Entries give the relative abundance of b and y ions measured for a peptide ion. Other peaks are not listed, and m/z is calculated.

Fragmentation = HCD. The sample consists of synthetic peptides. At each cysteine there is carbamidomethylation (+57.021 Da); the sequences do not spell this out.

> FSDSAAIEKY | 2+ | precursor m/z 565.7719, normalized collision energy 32
    182.081 <182> (y(1))
    235.108 <567> (b(2))
    310.176 <730> (y(2))
    350.135 <189> (b(3))
    437.167 <62> (b(4))
    439.219 <480> (y(3))
    508.204 <42> (b(5))
    552.303 <308> (y(4))
    579.241 <118> (b(6))
    623.340 <463> (y(5))
    692.325 <40> (b(7))
    694.377 <276> (y(6))
    781.409 <434> (y(7))
    896.436 <894> (y(8))
    983.468 <1000> (y(9))

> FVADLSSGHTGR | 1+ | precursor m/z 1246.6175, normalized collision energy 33
    175.119 <219> (y(1))
    470.247 <88> (y(4))
    527.268 <105> (y(5))
    614.300 <95> (y(6))
    814.417 <1000> (y(8))
    914.437 <94> (b(9))

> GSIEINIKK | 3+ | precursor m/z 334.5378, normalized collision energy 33
    145.061 <378> (b(2))
    147.113 <564> (y(1))
    194.650 <26> (y(3)^2)
    251.671 <75> (y(4)^2)
    258.145 <26> (b(3))
    275.208 <1000> (y(2))
    308.213 <103> (y(5)^2)
    388.292 <362> (y(3))
    502.335 <700> (y(4))
    615.419 <399> (y(5))
    744.461 <379> (y(6))

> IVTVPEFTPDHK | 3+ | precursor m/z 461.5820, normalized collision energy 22
    147.113 <7> (y(1))
    213.160 <186> (b(2))
    248.629 <18> (y(4)^2)
    284.172 <40> (y(2))
    299.153 <6> (y(5)^2)
    314.207 <25> (b(3))
    372.687 <7> (y(6)^2)
    413.276 <17> (b(4))
    485.735 <1000> (y(8)^2)
    496.251 <99> (y(4))
    535.269 <58> (y(9)^2)
    585.793 <213> (y(10)^2)
    597.299 <46> (y(5))
    635.327 <105> (y(11)^2)
    639.371 <17> (b(6))
    744.367 <44> (y(6))
    873.410 <7> (y(7))
    970.463 <225> (y(8))